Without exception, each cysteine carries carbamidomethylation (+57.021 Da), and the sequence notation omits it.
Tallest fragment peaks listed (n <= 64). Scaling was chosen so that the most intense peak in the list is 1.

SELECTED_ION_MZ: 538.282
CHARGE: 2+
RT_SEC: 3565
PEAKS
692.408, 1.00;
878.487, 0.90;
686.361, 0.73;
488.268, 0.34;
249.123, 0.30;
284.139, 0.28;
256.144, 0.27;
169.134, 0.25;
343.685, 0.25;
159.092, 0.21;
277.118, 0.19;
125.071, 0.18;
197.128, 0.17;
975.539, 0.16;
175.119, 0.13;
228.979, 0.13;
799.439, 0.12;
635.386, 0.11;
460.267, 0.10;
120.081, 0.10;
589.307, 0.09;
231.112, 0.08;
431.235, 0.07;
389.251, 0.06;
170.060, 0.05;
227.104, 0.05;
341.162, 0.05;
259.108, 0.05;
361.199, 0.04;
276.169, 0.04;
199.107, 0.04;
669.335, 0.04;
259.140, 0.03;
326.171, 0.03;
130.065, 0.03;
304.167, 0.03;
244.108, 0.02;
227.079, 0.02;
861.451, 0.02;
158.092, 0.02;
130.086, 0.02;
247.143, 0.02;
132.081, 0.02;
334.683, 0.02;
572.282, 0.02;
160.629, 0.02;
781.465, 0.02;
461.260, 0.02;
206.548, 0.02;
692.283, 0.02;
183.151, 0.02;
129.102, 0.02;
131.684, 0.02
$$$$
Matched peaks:
immonium F: 120.081
y1-NH3: 158.092
immonium W: 159.092
y1: 175.119
a2: 249.123
b2-H2O: 259.108
b2: 277.118
internal PEV: 326.171
y5-H2O²⁺: 334.683
y5²⁺: 343.685
y2: 361.199
y3: 460.267
y4-NH3: 572.282
y4: 589.307
y5-NH3: 669.335
y5: 686.361
y6: 799.439
Candidates:
  EFLPEVWR, 0.99
Chemical formula: C52H74N12O13
Calculated mass: 1074.5498 Da
Share of listed intensity explained: 35%
Bond coverage: 6 of 7
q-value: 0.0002
Neutral mass: 1074.549 Da
Another precursor seems to contribute: VPWGFVITR, charge 2, m/z 537.81; its peaks: b2 197.128, y2 276.169, y3 389.251, y5 635.386, y6 692.408, y7 878.487, y8 975.539

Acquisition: Sample conditions: organism: Metallosphaera javensis; material: whole cells; treatment: none (host monoculture). The peptides result from digestion with trypsin. MS instrument: Orbitrap Exploris 480 | fragmentation: HCD.